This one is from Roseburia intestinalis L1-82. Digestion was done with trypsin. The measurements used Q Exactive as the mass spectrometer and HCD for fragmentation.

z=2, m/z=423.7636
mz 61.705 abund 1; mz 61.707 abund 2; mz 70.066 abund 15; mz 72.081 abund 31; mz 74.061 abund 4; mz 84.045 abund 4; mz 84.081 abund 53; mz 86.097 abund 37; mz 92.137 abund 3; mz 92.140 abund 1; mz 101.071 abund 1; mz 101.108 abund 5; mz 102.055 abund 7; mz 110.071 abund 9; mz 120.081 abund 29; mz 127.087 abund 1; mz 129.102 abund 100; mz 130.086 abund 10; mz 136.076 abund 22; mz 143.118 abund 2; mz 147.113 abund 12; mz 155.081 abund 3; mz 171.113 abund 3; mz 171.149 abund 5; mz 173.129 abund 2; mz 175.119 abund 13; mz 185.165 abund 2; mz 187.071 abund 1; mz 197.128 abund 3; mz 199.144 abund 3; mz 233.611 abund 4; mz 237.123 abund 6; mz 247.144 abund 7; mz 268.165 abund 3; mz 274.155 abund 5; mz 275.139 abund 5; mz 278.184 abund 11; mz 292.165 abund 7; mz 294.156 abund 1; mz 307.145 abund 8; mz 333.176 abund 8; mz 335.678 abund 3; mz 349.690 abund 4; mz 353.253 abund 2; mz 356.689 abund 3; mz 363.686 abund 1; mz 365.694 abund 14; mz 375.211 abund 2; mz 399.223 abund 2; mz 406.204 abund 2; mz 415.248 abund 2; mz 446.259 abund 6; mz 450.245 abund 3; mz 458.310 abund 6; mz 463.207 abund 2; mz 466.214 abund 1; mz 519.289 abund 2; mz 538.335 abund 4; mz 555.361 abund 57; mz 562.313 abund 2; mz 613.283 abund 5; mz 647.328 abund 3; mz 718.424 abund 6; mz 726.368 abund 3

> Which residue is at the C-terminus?
Arginine, i.e. R.

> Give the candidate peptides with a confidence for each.
KYPGIIR, 0.98

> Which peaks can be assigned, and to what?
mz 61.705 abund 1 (unknown); mz 61.707 abund 2 (unknown); mz 70.066 abund 15 (imm(P)); mz 72.081 abund 31 (unknown); mz 74.061 abund 4 (unknown); mz 84.045 abund 4 (unknown); mz 84.081 abund 53 (imm(K-NH3)); mz 86.097 abund 37 (imm(L/I)); mz 92.137 abund 3 (unknown); mz 92.140 abund 1 (unknown); mz 101.071 abund 1 (unknown); mz 101.108 abund 5 (a1); mz 102.055 abund 7 (unknown); mz 110.071 abund 9 (unknown); mz 120.081 abund 29 (unknown); mz 127.087 abund 1 (unknown); mz 129.102 abund 100 (unknown); mz 130.086 abund 10 (unknown); mz 136.076 abund 22 (imm(Y)); mz 143.118 abund 2 (unknown); mz 147.113 abund 12 (unknown); mz 155.081 abund 3 (unknown); mz 171.113 abund 3 (unknown); mz 171.149 abund 5 (unknown); mz 173.129 abund 2 (unknown); mz 175.119 abund 13 (y1); mz 185.165 abund 2 (unknown); mz 187.071 abund 1 (unknown); mz 197.128 abund 3 (unknown); mz 199.144 abund 3 (unknown); mz 233.611 abund 4 (unknown); mz 237.123 abund 6 (unknown); mz 247.144 abund 7 (unknown); mz 268.165 abund 3 (int PGI); mz 274.155 abund 5 (b2-H2O); mz 275.139 abund 5 (b2-NH3); mz 278.184 abund 11 (y5++); mz 292.165 abund 7 (b2); mz 294.156 abund 1 (unknown); mz 307.145 abund 8 (unknown); mz 333.176 abund 8 (unknown); mz 335.678 abund 3 (unknown); mz 349.690 abund 4 (unknown); mz 353.253 abund 2 (unknown); mz 356.689 abund 3 (unknown); mz 363.686 abund 1 (unknown); mz 365.694 abund 14 (unknown); mz 375.211 abund 2 (unknown); mz 399.223 abund 2 (unknown); mz 406.204 abund 2 (unknown); mz 415.248 abund 2 (prec-NH3++); mz 446.259 abund 6 (unknown); mz 450.245 abund 3 (unknown); mz 458.310 abund 6 (y4); mz 463.207 abund 2 (unknown); mz 466.214 abund 1 (unknown); mz 519.289 abund 2 (unknown); mz 538.335 abund 4 (y5-NH3); mz 555.361 abund 57 (y5); mz 562.313 abund 2 (unknown); mz 613.283 abund 5 (unknown); mz 647.328 abund 3 (unknown); mz 718.424 abund 6 (y6); mz 726.368 abund 3 (unknown)

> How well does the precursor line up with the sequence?
Error in ppm: +0.4 (calculated m/z 423.7634).

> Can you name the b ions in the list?
b2.

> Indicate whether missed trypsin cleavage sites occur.
Missed sites: 1, after K1.